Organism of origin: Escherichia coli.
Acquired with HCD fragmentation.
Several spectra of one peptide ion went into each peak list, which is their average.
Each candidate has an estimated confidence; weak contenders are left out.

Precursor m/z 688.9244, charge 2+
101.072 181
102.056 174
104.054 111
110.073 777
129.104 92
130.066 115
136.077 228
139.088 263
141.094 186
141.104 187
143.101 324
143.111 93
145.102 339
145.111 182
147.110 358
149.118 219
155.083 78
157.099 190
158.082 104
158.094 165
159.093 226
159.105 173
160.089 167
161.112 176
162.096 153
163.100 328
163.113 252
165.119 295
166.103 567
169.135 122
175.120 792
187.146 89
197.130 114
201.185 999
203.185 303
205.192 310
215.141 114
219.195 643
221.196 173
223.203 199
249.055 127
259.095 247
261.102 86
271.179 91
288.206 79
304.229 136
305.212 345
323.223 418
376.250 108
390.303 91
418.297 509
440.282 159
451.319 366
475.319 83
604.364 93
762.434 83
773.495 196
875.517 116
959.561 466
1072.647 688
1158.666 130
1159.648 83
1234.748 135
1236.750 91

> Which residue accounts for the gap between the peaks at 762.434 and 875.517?
Between the peaks lies a gap of 113.083, matching leucine or isoleucine (L/I), for which the residue mass is 113.084.

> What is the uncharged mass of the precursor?
Neutral mass: 1375.834 Da; formula: (m/z − 1.00728) × 2.

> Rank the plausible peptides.
- (itraq8)-LGEGTLITLR (prob. 99%)

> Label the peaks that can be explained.
175.120 y1, 418.297 b1, 959.561 y9, 305.212 tag ion, 773.495 y7, 102.056 imm(E), 158.094 y1-NH3, 875.517 b6, 604.364 b3, 390.303 a1, 271.179 y2-NH3, 762.434 b5, 475.319 b2, 288.206 y2

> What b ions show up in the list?
b1, b2, b3, b5 and b6.

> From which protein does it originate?
Zinc transport protein ZntB (zntB, P64423), residues 82 to 91.

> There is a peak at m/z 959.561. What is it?
The peak at m/z 959.561 comes from y9, that is, the last 9 residues (GEGTLITLR), charge 1+.

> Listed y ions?
y1, y2, y7 and y9.